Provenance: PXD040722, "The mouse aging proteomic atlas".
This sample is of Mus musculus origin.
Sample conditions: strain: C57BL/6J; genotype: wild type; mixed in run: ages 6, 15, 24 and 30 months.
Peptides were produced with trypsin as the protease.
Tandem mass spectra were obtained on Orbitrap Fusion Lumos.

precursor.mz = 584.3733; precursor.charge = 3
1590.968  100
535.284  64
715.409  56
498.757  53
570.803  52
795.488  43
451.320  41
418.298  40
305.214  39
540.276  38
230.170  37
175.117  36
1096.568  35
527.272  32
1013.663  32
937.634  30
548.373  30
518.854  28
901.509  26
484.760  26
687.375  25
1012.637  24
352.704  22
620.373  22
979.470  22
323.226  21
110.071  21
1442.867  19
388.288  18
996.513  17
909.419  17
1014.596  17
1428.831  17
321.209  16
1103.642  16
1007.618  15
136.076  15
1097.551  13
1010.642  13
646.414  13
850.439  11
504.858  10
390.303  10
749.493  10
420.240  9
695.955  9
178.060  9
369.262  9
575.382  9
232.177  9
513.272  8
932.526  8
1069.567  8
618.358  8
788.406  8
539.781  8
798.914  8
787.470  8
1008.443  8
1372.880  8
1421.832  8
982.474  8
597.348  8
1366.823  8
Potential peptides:
* [TMTpro]-K[TMTpro]LSVPASVVSR: very high, 99%
Molecular formula: C66[13C]14H141N17[15N]4O21
Theoretical neutral mass: 1750.0962 Da
Share of listed intensity explained: 20%
Backbone bonds with an ion: 8 of 10
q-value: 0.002
Protein match: Ankyrin repeat and KH domain containing 1 (Ankhd1, E9PUR0)
Residues: 1698-1708
Interpreted peaks:
  175.117 y1
  305.214 whole tag
  369.262 b1^2+
  518.854 b4^2+
  618.358 y6
  646.414 b7^2+
  695.955 b8^2+
  715.409 y7
  901.509 y9
  937.634 b3
  1014.596 y10
  1372.880 b8-18